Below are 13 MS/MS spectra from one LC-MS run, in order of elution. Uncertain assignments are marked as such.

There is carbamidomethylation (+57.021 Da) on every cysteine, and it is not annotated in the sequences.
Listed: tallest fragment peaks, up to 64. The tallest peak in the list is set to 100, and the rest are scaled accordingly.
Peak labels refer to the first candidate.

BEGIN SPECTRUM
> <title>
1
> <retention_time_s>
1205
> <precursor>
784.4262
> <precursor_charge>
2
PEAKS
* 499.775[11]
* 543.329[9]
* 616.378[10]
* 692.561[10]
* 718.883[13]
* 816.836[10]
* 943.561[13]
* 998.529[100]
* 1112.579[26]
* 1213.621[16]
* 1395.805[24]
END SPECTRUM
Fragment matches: 499.78 -> y10++, 543.33 -> y5, 718.88 -> y15-H2O++, 998.53 -> y10, 1112.58 -> y11, 1213.62 -> y12
Suggested sequence: IIGATNPAASEPGTIR
Match probability: 90%

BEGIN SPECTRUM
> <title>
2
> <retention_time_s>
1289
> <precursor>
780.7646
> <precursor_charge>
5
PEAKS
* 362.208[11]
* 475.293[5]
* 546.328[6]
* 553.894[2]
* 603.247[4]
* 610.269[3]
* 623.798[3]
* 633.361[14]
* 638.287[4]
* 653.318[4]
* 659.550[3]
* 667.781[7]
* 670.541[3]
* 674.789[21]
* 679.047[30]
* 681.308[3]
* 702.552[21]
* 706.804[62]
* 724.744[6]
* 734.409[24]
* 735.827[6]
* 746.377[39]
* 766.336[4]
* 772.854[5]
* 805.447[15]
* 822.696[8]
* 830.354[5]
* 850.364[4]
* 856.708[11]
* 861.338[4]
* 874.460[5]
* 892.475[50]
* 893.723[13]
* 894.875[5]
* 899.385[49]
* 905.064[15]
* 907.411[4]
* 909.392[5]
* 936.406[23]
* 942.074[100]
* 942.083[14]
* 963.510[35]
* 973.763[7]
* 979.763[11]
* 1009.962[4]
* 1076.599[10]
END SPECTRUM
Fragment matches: 362.21 -> y3, 475.29 -> y4, 546.33 -> y5, 553.89 -> b14+++, 603.25 -> b5, 633.36 -> y6, 667.78 -> b11++, 734.41 -> y7, 805.45 -> y8, 822.70 -> b21+++, 830.35 -> b14++, 861.34 -> b7, 874.46 -> y9-H2O, 892.48 -> y9, 894.88 -> b15++, 899.39 -> b23+++, 942.07 -> b24+++, 963.51 -> y10, 979.76 -> b25+++, 1076.60 -> y11
Suggested sequence: ERDDSEETKDESTHETKPSTYTEQLASATSAITNK
Match probability: 90%

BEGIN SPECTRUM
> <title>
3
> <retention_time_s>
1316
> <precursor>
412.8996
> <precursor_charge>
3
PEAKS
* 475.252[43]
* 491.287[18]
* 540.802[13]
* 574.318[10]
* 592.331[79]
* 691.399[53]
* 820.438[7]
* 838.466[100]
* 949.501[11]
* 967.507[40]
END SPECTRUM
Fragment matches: 475.25 -> y8-H2O++, 491.29 -> y4, 540.80 -> y9++, 574.32 -> y5-H2O, 592.33 -> y5, 691.40 -> y6, 838.47 -> y7, 949.50 -> y8-H2O, 967.51 -> y8
Suggested sequence: GVIEFVTDKTK
Match probability: 99%

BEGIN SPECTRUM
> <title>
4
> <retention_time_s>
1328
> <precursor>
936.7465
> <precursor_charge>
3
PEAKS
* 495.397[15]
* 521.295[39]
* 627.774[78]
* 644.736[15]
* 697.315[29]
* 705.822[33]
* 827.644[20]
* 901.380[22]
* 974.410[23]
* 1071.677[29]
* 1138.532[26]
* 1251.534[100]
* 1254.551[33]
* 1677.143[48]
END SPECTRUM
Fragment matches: 521.30 -> b4, 627.77 -> b10++, 697.32 -> y7, 705.82 -> b12++, 1251.53 -> y13, 1254.55 -> b10
Suggested sequence: RVHQPNYEDDVGFGGYGGYGAGSDYK
Match probability: 60%

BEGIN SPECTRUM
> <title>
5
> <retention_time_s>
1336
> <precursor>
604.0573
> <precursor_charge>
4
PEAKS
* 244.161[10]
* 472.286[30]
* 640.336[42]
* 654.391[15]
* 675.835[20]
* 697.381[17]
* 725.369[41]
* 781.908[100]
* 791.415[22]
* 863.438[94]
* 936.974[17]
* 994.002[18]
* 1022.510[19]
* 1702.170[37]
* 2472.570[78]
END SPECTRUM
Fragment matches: 472.29 -> y4, 675.84 -> y13++, 725.37 -> y14++, 781.91 -> y15++, 863.44 -> y16++, 936.97 -> y17++, 994.00 -> y18++, 1022.51 -> y10
Suggested sequence: INAGANFYIVGRDPAGMGHPVEK
Match probability: 90%

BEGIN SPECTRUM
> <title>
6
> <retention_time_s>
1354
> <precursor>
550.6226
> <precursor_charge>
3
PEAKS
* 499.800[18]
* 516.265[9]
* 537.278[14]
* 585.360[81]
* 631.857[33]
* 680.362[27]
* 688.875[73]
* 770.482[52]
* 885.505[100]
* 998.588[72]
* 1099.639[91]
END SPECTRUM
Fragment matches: 499.80 -> y9++, 585.36 -> y5, 631.86 -> y11++, 680.36 -> y12-NH3++, 688.88 -> y12++, 770.48 -> y7, 885.51 -> y8, 998.59 -> y9, 1099.64 -> y10
Suggested sequence: SWNYTLDGKPEVIK
Match probability: 99%

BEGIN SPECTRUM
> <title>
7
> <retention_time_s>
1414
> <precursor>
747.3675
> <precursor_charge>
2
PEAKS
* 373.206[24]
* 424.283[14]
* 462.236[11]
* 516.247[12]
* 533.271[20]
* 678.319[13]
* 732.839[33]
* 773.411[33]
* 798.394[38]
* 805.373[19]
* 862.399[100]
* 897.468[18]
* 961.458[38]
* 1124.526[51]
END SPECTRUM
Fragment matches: 462.24 -> internal GLQY, 516.25 -> b5-NH3, 533.27 -> b5, 798.39 -> y8-CH4SO, 805.37 -> y7, 862.40 -> y8, 897.47 -> y9-CH4SO, 961.46 -> y9, 1124.53 -> y10
Suggested sequence: AGLQYVGPDLDAM[+15.9949]K
Match probability: 90%

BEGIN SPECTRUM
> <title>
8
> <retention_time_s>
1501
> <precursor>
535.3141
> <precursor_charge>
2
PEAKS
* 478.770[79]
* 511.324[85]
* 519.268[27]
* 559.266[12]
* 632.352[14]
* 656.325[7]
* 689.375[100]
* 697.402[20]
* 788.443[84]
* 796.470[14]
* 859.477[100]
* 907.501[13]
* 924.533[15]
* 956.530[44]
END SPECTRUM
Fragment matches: 478.77 -> y9++, 519.27 -> y4, 632.35 -> y5, 689.38 -> y6, 788.44 -> y7, 859.48 -> y8, 956.53 -> y9
Suggested sequence: IPAVGLGTWR
Match probability: 99%

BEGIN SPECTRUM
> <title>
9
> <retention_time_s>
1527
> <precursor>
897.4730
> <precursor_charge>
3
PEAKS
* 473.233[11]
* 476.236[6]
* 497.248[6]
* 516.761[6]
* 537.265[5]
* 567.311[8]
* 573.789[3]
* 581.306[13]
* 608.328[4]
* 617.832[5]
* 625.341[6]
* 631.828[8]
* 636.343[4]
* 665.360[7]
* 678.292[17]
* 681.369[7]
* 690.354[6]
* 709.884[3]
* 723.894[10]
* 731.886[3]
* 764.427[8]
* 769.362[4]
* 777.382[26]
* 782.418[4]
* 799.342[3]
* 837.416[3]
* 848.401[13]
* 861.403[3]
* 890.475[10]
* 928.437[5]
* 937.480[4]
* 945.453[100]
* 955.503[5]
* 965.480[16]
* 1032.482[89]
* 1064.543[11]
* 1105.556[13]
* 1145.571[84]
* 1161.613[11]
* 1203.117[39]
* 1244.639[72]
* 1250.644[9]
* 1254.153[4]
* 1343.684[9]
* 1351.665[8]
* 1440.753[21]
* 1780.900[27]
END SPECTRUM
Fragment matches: 473.23 -> y9++, 476.24 -> y4, 497.25 -> internal PVNW, 537.27 -> internal PDQPV, 625.34 -> internal PVNWK, 665.36 -> b12-H2O++, 678.29 -> y6, 723.89 -> b13++, 764.43 -> b14-H2O++, 782.42 -> b7, 848.40 -> y8, 928.44 -> y9-NH3, 945.45 -> y9, 1032.48 -> y10, 1105.56 -> b10-NH3, 1145.57 -> y11, 1203.12 -> y22++, 1244.64 -> y12, 1250.64 -> b11, 1343.68 -> y13, 1440.75 -> y14, 1780.90 -> y17
Suggested sequence: IATPVNWKPDQPVVISPAVSDEEAK
Match probability: 99%

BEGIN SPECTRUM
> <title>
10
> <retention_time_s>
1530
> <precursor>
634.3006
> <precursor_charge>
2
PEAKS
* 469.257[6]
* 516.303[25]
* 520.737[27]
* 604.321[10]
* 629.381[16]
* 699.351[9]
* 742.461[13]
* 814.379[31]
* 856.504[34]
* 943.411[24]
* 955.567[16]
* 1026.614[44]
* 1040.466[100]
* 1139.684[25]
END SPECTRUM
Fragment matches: 469.26 -> y3, 520.74 -> y8++, 699.35 -> y5, 814.38 -> y6, 943.41 -> y7, 1040.47 -> y8
Suggested sequence: NLPEDTEFFR
Match probability: 99%
Probably mixed in: KLAVNLIPFPR (2+, m/z 634.40): 629.38 -> y5, 742.46 -> y6, 856.50 -> y7, 955.57 -> y8, 1026.61 -> y9

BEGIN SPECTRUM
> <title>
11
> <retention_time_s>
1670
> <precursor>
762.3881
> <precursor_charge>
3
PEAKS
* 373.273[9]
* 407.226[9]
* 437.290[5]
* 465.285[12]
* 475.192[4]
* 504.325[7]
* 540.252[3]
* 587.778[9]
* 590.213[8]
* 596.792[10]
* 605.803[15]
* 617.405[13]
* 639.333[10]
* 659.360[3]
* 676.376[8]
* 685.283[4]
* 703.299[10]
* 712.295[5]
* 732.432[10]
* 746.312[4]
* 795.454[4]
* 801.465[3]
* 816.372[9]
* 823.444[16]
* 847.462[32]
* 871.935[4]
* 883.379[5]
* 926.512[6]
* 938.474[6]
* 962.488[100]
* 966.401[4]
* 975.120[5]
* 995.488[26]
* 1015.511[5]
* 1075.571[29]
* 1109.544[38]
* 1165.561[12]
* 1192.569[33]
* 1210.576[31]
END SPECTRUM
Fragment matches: 596.79 -> b11-H2O++, 605.80 -> b11++, 847.46 -> y6, 962.49 -> y7, 1075.57 -> y8, 1109.54 -> b10, 1192.57 -> b11-H2O, 1210.58 -> b11
Suggested sequence: VEESSMPVLHTLDIRDCRK
Match probability: 30%
Probably mixed in: IITHPNFNGNTLDNDIMLIK (3+, m/z 761.73): 465.29 -> b4, 504.33 -> y4, 617.41 -> y5, 732.43 -> y6

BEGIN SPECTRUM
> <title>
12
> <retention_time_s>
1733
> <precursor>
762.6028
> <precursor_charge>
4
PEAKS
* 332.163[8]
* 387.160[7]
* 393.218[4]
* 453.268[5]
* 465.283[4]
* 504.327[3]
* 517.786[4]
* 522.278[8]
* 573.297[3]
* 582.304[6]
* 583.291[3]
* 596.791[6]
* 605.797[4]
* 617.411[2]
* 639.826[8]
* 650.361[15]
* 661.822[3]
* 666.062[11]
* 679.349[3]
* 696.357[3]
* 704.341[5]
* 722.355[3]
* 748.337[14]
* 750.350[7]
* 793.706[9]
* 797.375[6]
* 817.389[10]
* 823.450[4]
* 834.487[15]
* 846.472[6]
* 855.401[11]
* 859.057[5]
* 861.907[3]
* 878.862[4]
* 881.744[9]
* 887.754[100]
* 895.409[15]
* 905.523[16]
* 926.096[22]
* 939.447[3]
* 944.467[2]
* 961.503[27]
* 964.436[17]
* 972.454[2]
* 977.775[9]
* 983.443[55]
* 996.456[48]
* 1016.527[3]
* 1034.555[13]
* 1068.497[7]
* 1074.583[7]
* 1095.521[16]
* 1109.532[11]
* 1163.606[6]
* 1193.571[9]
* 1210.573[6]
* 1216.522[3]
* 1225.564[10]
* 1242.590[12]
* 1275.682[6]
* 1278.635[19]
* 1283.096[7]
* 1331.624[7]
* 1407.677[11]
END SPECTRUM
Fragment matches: 393.22 -> y3, 453.27 -> y8++, 517.79 -> y9++, 573.30 -> y10-H2O++, 582.30 -> y10++, 639.83 -> y11++, 650.36 -> y5, 704.34 -> y12++, 793.71 -> y19+++, 797.38 -> y13++, 817.39 -> y20+++, 834.49 -> y7, 855.40 -> y21+++, 861.91 -> y14++, 887.75 -> y22+++, 905.52 -> y8, 926.10 -> y23+++, 964.44 -> y24+++, 983.44 -> y25+++, 1034.56 -> y9, 1163.61 -> y10, 1225.56 -> y20++, 1278.64 -> y11, 1407.68 -> y12
Suggested sequence: VGDDPNAEERLEEWEDEEAAIKEFAR
Match probability: 99%

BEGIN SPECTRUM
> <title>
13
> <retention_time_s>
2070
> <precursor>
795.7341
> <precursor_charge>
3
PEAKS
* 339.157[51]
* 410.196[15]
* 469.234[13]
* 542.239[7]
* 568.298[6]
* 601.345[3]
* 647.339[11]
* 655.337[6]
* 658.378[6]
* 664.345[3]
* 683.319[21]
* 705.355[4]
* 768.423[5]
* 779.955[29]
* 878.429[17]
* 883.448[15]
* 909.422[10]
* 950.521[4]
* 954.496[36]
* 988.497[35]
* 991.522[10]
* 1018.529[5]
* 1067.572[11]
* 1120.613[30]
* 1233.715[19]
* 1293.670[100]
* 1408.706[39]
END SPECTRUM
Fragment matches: 410.20 -> b4, 469.23 -> y8-NH3++, 568.30 -> internal PLEEV, 647.34 -> y11++, 655.34 -> y5, 768.42 -> y6, 878.43 -> b8, 883.45 -> y7, 954.50 -> y8, 988.50 -> y17++, 1067.57 -> y9, 1293.67 -> y11, 1408.71 -> y12
Suggested sequence: [-17.0265]-QLNAPLEEVDPEIADIIEHEK
Match probability: 90%

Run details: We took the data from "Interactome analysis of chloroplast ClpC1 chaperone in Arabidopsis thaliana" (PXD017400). Organism(s): Arabidopsis thaliana. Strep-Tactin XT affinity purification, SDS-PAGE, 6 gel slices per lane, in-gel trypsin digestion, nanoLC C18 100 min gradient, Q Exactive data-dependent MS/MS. The sample: material: rosette leaf, StrepTactin affinity eluate. The protease used was trypsin. Data were collected on Q Exactive.